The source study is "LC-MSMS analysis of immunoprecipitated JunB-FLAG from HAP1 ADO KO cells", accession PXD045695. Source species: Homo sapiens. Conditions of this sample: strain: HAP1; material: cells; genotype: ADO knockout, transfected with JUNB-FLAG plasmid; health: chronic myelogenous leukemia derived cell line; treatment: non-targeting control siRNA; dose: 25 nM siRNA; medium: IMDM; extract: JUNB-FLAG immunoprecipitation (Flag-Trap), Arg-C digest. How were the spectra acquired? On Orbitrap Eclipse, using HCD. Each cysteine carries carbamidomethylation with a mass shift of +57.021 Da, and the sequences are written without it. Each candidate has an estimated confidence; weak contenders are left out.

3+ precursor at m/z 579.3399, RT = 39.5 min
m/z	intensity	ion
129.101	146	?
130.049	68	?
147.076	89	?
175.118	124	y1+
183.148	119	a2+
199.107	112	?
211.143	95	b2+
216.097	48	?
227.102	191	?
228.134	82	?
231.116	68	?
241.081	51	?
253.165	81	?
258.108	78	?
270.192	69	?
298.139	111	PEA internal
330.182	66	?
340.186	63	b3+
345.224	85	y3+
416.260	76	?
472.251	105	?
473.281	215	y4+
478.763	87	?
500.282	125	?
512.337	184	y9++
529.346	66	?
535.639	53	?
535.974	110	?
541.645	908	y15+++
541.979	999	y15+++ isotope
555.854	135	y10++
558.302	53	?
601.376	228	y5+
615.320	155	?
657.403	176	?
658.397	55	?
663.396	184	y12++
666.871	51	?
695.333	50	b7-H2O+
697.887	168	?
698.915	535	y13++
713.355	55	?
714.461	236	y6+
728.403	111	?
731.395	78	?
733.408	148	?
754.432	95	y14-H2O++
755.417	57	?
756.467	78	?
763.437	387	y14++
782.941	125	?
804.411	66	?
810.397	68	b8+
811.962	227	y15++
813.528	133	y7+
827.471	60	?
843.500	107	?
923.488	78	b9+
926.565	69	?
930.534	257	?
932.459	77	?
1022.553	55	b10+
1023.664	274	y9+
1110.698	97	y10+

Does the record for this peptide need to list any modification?
No modifications to list.

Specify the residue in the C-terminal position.
It is arginine (R).

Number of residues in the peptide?
Residues: 16.

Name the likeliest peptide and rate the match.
{"LPEASQSPLVLKQAVR": "99%"}